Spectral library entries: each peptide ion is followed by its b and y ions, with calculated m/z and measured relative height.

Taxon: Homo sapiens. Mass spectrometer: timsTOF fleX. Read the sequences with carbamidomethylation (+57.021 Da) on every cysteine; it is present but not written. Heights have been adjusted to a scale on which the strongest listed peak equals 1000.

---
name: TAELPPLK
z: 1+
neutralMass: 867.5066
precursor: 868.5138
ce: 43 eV
peak_mz: [357.250, 454.302, 567.386, 609.324, 696.429]
rel: [743, 1000, 581, 657, 590]
assignment: ["y3", "y4", "y5", "b6", "y6"]

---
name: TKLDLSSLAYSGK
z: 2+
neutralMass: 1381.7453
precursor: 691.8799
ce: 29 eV
peak_mz: [291.166, 454.230, 525.267, 571.345, 745.409, 812.415, 1040.526, 1153.610]
rel: [1000, 614, 1000, 579, 1000, 965, 509, 947]
assignment: ["y3", "y4", "y5", "b5", "b7", "y8", "y10", "y11"]

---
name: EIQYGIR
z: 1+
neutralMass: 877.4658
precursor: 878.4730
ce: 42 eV
peak_mz: [345.224, 371.193, 591.277, 636.346, 749.430]
rel: [655, 1000, 632, 529, 379]
assignment: ["y3", "b3", "b5", "y5", "y6"]

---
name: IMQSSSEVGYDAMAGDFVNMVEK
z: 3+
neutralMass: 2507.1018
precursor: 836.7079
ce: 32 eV
peak_mz: [245.132, 373.190, 375.224, 547.254, 555.268, 620.307, 620.789, 634.286, 719.376, 763.329, 862.398, 866.444, 873.397, 919.419, 981.471, 1038.492, 1068.467, 1082.482, 1109.530, 1197.509, 1240.570, 1268.546, 1311.607]
rel: [415, 429, 452, 393, 274, 696, 570, 689, 904, 363, 67, 407, 600, 289, 333, 1000, 689, 178, 600, 74, 600, 289, 259]
assignment: ["b2", "b3", "y3", "b5", "y10++", "y5", "y11++", "b6", "y6", "b7", "b8", "y7", "y16++", "b9", "y8", "y9", "y20++", "b10", "y10", "b11", "y11", "b12", "y12"]

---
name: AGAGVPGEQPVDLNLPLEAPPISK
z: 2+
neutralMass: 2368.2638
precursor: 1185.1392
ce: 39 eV
peak_mz: [541.334, 612.372, 767.368, 1078.516, 1628.864]
rel: [1000, 641, 328, 531, 578]
assignment: ["y5", "y6", "b9", "b12", "b17"]

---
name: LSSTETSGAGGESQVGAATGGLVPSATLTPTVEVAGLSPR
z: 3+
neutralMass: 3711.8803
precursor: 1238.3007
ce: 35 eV
peak_mz: [272.172, 359.204, 518.246, 529.309, 600.346, 613.841, 828.457, 834.384, 848.467, 891.405, 898.002, 954.544, 1097.608, 1125.626, 1161.637, 1226.674, 1339.758, 1383.238, 1695.928]
rel: [382, 672, 745, 1000, 91, 782, 627, 418, 572, 427, 464, 518, 664, 500, 872, 345, 91, 91, 764]
assignment: ["y2", "y3", "b5", "y5", "y6", "y12++", "y8", "b9", "y17++", "b10", "y18++", "y19++", "y23++", "y11", "y25++", "y12", "y13", "y29++", "y17"]

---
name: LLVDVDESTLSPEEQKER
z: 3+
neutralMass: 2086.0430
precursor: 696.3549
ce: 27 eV
peak_mz: [227.175, 326.244, 441.271, 501.746, 540.339, 689.358, 716.849, 774.363, 823.897, 871.441, 881.411, 915.453, 930.945, 987.487, 1002.485]
rel: [738, 193, 381, 131, 213, 164, 356, 353, 246, 168, 1000, 131, 697, 316, 242]
assignment: ["b2", "b3", "b4", "y8++", "b5", "y5", "y12++", "y13++", "y14++", "b8", "y15++", "y7", "y16++", "y17++", "y8"]

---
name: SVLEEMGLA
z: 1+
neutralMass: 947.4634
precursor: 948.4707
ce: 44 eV
peak_mz: [558.277, 649.286, 689.317, 746.339, 762.370, 859.423]
rel: [522, 507, 1000, 753, 594, 898]
assignment: ["b5", "y6", "b6", "b7", "y7", "b8"]

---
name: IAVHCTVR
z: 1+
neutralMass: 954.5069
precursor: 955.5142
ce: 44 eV
peak_mz: [421.256, 535.266, 581.286, 771.393, 781.403, 842.430]
rel: [680, 1000, 293, 480, 653, 347]
assignment: ["b4", "y4", "b5", "y6", "b7", "y7"]

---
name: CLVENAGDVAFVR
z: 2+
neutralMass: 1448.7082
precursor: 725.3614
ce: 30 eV
peak_mz: [274.122, 274.187, 373.190, 492.293, 502.233, 591.361, 616.276, 687.313, 706.388, 763.410, 834.447, 859.361, 948.490, 958.430, 1077.532, 1176.535, 1176.601, 1275.604]
rel: [1000, 548, 365, 484, 405, 690, 659, 643, 468, 437, 460, 95, 746, 254, 770, 143, 79, 167]
assignment: ["b2", "y2", "b3", "y4", "b4", "y5", "b5", "b6", "y6", "y7", "y8", "b8", "y9", "b9", "y10", "b11", "y11", "b12"]

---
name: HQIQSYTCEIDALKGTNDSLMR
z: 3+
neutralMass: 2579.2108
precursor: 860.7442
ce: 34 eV
peak_mz: [266.125, 379.209, 447.211, 506.276, 507.267, 511.258, 630.788, 688.301, 723.820, 735.345, 757.363, 780.362, 861.911, 893.415, 912.435, 923.444, 993.967, 1018.441, 1021.510, 1037.483, 1037.979, 1101.512, 1134.594, 1158.054, 1205.631, 1222.083, 1260.568, 1320.658, 1375.595, 1446.632]
rel: [456, 426, 687, 692, 456, 473, 621, 663, 1000, 183, 456, 249, 888, 710, 805, 385, 414, 402, 349, 402, 450, 450, 201, 420, 408, 207, 272, 302, 124, 473]
assignment: ["b2", "b3", "y8++", "y4", "b4", "y9++", "b10++", "b11++", "b12++", "y6", "b6", "b13++", "y15++", "y8", "y16++", "b16++", "y17++", "b8", "y9", "y18++", "b18++", "y19++", "y10", "y20++", "y11", "y21++", "b10", "y12", "b11", "b12"]